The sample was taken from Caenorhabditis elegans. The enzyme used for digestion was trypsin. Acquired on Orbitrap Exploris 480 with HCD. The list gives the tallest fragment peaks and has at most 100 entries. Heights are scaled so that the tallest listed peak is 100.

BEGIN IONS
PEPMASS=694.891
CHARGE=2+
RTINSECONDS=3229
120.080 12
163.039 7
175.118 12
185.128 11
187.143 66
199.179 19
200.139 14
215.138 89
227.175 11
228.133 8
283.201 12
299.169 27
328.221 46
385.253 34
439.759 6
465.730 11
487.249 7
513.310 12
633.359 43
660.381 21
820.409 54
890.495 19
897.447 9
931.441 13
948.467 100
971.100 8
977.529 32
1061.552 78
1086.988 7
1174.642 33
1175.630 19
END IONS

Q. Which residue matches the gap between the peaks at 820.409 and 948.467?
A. The peaks are 128.058 apart, matching glutamine (Q) with residue mass 128.059.

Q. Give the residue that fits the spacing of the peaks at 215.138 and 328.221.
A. Subtraction gives 113.083, which matches the residue mass of leucine or isoleucine (L/I) (113.084).

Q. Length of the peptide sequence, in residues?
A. The peptide has 11 residues.

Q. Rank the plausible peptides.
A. TLLIQC(cam)FQPLR 0.99

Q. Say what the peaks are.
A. y1 at 175.118; y3 at 385.253; y4 at 513.310; y5 at 660.381; y6 at 820.409; y7 at 948.467; y8 at 1061.552; y9 at 1174.642; b2 at 215.138; b3 at 328.221; y7-NH3 at 931.441; a2 at 187.143; int(LL-CO) at 199.179; int(LL) at 227.175; imm. F at 120.080